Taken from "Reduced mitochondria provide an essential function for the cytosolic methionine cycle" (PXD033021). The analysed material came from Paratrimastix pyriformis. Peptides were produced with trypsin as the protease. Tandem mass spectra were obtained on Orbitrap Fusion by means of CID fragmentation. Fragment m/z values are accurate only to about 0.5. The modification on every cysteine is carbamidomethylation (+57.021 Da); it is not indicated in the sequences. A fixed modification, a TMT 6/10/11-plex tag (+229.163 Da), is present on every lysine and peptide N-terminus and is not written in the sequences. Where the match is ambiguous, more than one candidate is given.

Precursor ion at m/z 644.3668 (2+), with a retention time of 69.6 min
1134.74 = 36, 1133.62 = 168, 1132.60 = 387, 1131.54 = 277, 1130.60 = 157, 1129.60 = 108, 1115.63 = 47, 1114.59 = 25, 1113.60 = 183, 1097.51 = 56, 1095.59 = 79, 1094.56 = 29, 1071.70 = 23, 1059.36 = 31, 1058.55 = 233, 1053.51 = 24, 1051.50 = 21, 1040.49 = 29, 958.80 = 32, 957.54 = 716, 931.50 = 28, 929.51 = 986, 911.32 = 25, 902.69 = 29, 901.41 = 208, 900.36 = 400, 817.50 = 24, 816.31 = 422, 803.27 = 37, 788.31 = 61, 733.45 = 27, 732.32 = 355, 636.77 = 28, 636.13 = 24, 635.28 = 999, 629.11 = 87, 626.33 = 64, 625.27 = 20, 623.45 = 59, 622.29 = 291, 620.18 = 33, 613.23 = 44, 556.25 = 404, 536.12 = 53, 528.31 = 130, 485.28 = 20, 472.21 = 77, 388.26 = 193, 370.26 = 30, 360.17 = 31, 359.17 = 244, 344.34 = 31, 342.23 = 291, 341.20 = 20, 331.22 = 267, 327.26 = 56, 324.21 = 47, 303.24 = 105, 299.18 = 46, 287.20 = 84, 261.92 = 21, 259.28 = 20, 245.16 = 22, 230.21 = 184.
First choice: TGPAPYIPSR - almost certain
Modifications: only the fixed ones
Elemental formula: C56[13C]4H95N14[15N]O16
Mass error: +0.4 ppm
Explained intensity: 56%
Backbone bonds with an ion: 7 of 9
Protein match: Ubiquitin carboxyl-terminal hydrolase 47 (PAPYR_2406, A0ABQ8UQC4)
Protein positions: 910-919
Species: Paratrimastix pyriformis
Ion assignments: y2-NH3 = 245.16 | a1 = 303.24 | b1 = 331.22 | y3-H2O = 341.20 | y3-NH3 = 342.23 | y3 = 359.17 | b2-H2O = 370.26 | b2 = 388.26 | y4 = 472.21 | b3 = 485.28 | a4 = 528.31 | b4 = 556.25 | y6 = 732.32 | y6 iso1 = 733.45 | b6 = 816.31 | b6 iso1 = 817.50 | y8 = 900.36 | y8 iso1 = 901.41 | b7 = 929.51 | y9 = 957.54 | b9-H2O = 1095.59 | b9 = 1113.60 | b9 iso1 = 1114.59